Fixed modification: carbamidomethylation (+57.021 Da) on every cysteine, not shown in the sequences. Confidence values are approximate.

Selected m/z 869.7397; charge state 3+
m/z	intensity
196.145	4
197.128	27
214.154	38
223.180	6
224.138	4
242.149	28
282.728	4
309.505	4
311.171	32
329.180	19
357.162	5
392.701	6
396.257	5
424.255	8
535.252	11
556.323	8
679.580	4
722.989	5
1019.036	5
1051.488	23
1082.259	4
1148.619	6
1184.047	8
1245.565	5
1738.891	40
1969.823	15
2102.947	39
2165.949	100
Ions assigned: internal PV at 197.128, a(2) at 214.154, b(2)-H2O at 224.138, b(2) at 242.149, b(3)-H2O at 311.171, b(3) at 329.180, b(4)-H2O at 424.255, y(4) at 535.252, y(16) at 1969.823, y(18) at 2165.949
Putative IDs:
#1 QLSLPVCTSCSRPIM[+15.9949]PNDECVK: low, 60%
Measured neutral mass: 2606.197 Da

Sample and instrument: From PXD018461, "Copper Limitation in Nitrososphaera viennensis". Taxon: Nitrososphaera viennensis EN76. Recorded for this sample: strain: EN76; material: cells; treatment: copper limitation (TETA chelator); time: 13 days; extract: TRIzol protein extract. Cleaved with trypsin. The instrument was Q Exactive Plus. Multiply charged fragments may be listed at their singly charged m/z, since the data were charge-deconvoluted.